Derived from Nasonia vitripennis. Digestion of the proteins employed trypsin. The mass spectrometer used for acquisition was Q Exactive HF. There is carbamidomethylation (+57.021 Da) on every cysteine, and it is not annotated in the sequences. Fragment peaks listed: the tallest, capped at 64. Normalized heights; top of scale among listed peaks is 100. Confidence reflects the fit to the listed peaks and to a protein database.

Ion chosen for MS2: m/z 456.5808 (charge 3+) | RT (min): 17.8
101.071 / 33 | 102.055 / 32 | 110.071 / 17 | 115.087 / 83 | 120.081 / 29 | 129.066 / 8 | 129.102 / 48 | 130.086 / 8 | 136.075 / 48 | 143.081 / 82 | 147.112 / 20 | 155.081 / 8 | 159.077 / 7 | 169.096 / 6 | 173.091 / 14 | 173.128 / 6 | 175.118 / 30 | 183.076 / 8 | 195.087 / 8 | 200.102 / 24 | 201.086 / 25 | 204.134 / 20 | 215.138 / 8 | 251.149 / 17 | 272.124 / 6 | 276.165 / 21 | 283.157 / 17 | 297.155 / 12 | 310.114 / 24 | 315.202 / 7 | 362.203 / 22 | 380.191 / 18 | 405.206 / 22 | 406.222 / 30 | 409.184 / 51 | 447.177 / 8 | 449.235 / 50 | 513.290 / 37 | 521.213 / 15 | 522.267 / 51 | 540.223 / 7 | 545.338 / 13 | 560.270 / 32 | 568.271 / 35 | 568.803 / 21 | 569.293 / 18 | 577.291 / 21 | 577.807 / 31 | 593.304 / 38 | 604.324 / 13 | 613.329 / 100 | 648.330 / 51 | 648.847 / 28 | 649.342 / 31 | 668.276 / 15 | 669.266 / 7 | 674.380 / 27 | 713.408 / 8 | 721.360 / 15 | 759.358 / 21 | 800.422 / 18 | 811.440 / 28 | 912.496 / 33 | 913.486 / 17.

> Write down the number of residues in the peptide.
It contains 12 residues.

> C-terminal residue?
The residue is arginine (R).

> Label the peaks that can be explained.
- y1, 175.118
- y4, 545.338
- y5, 674.380
- y6, 811.440
- y6^2+, 406.222
- y7, 912.496
- y8^2+, 513.290
- y9^2+, 577.807
- y10^2+, 613.329
- y11^2+, 648.847
- b2, 143.081
- y9-18^2+, 568.803
- y9-17^2+, 569.293
- y10-18^2+, 604.324
- a2, 115.087
- internal-AAE, 272.124
- imm E, 102.055
- imm H, 110.071

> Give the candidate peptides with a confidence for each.
AAAEITHEEKLR, high, 99%
Further peaks fit a co-eluting peptide: IHECEEYETR/3 at m/z 455.86, with b2 251.149, y2 276.165, b3 380.191, y3 405.206, b4 540.223, y4 568.271, b5 669.266